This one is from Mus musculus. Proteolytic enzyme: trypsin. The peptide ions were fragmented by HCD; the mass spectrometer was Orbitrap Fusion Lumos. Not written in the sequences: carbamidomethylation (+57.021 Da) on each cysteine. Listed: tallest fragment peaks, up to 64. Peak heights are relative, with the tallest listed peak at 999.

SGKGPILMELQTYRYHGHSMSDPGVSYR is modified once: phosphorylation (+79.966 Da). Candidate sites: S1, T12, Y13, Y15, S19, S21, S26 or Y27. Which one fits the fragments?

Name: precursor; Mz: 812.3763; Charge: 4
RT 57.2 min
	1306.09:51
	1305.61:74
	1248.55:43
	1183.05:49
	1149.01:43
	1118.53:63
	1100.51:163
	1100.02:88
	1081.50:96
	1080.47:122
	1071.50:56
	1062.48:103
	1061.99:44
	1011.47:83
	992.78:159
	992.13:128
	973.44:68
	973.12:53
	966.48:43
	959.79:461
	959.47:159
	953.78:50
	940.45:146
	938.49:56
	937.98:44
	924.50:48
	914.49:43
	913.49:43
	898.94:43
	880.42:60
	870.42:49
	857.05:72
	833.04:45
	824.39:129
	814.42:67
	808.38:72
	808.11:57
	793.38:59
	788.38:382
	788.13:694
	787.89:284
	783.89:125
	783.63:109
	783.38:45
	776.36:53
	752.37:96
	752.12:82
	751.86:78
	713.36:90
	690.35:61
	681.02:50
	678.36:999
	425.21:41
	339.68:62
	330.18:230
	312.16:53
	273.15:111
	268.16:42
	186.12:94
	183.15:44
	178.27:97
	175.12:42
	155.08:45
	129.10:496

Ion(s) y8 at 880.42 and y9 at 1011.47: match for S19, no match for S21. Looking at b18+++ at 690.35, b16++ at 937.98 and b17++ at 966.48, the match is with S19, not with Y15. For b18+++ at 690.35, b16++ at 937.98 and b17++ at 966.48, S19 gives a match and placement on Y13 gives none. It is on S19, making the peptide SGKGPILMELQTYRYHGHS(ph)MSDPGVSYR.

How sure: fairly high, 95%
Peak identities: y6 678.36, parent-H3PO4++++ M+1 788.13, parent-H3PO4++++ M+2 788.38, parent-H3PO4++++ 787.89, b4 330.18, y25+++ 992.13, y10-H3PO4 1080.47, b3 273.15, y9 1011.47, b22+++ 857.05, b19++ 1118.53, y6++ 339.68, b18+++ 690.35, y8 880.42, y7 793.38, parent-NH3++++ 808.11, b16++ M+1 938.49, y24+++ 973.12, b4-H2O 312.16, y7-NH3 776.36, y20-H3PO4++ 1183.05, y18-H3PO4++ 1061.99, b16++ 937.98, b17++ 966.48, b9 M+1 914.49, b9 913.49, y21-H3PO4++ 1248.55, y1 175.12, int. GPI 268.16, y3 425.21